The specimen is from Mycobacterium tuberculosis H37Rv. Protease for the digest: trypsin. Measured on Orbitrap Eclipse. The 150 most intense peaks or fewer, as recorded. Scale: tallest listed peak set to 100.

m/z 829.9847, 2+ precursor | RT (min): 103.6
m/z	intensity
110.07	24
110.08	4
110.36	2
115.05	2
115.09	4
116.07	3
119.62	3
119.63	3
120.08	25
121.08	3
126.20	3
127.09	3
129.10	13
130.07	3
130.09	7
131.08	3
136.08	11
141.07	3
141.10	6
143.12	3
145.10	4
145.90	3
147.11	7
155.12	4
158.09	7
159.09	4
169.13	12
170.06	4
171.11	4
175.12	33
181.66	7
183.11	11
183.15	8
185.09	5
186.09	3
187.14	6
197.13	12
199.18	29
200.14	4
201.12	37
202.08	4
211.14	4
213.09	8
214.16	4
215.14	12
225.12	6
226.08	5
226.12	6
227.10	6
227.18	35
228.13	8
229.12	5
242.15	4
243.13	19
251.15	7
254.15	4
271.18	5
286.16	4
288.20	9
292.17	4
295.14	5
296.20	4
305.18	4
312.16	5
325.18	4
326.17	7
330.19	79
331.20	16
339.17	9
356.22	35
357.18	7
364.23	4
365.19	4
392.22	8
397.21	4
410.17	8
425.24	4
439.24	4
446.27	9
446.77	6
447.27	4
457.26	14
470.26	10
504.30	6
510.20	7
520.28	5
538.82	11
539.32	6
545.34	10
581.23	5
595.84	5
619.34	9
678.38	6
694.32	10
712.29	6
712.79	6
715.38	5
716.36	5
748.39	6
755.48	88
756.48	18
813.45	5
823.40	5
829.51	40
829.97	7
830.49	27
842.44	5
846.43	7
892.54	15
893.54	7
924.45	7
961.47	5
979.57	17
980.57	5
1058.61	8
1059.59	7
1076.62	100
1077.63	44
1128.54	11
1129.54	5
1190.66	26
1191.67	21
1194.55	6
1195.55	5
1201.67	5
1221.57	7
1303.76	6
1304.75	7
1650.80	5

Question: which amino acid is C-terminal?
R = arginine.

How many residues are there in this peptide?
It has 15 residues.

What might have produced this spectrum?
1. ILELNPSHPLVTGLR, almost certain

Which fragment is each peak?
110.07 -> imm. H, 143.12 -> GL-CO internal, 158.09 -> y1-NH3, 171.11 -> GL internal, 175.12 -> y1, 183.11 -> VT-H2O internal, 183.15 -> PL-CO internal, 185.09 -> PS internal, 199.18 -> a2, 200.14 -> LN-CO internal, 201.12 -> VT internal, 211.14 -> PL internal, 215.14 -> LE-CO internal, 225.12 -> LE-H2O internal, 227.18 -> b2, 228.13 -> LN internal, 243.13 -> LE internal, 271.18 -> y2-NH3, 288.20 -> y2, 339.17 -> ELN-H2O internal, 356.22 -> b3, 357.18 -> ELN internal, 446.27 -> y4, 447.27 -> HPLV internal, 470.26 -> LELN internal, 538.82 -> y10^2+, 539.32 -> y10^2+ isotope, 545.34 -> y5, 595.84 -> y11^2+, 755.48 -> y7, 756.48 -> y7 isotope, 892.54 -> y8, 893.54 -> y8 isotope, 979.57 -> y9, 980.57 -> y9 isotope, 1058.61 -> y10-H2O, 1059.59 -> y10-NH3, 1076.62 -> y10, 1077.63 -> y10 isotope, 1190.66 -> y11, 1191.67 -> y11 isotope, 1303.76 -> y12

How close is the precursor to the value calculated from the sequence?
Computed m/z 829.9830, giving +2.0 ppm error.

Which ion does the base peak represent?
The peak at m/z 1076.62 belongs to y10, i.e. the last 10 residues (PSHPLVTGLR), charge 1+.